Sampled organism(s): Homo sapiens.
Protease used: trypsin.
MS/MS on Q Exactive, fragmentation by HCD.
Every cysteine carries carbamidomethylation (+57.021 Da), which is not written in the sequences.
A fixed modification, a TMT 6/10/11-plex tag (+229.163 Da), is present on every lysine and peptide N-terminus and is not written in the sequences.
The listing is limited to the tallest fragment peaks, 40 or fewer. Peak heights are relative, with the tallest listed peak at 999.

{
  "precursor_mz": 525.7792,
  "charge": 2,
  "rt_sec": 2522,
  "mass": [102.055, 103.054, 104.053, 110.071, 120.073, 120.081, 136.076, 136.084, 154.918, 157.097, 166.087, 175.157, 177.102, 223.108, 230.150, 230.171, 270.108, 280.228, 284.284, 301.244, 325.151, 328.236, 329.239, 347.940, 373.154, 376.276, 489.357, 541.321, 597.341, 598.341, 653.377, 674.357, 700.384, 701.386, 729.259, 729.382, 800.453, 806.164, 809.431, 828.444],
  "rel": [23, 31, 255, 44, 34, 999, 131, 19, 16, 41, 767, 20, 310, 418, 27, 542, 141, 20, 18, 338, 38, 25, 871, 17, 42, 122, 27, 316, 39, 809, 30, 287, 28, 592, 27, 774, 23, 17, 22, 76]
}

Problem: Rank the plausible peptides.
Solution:
#1 VPDGMVGF | confident, 98%

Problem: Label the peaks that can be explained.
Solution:
imm. F 120.081
b_1+ 329.239
b_4+ 598.341
b_5+ 729.382
y_1+ 166.087
a_5+ 701.386
tag ion 230.171
y_2+ 223.108
a_1+ 301.244
b_3+ 541.321
imm. M 104.053
internal PDG 270.108
b_6+ 828.444
internal VG 157.097
a_6+ 800.453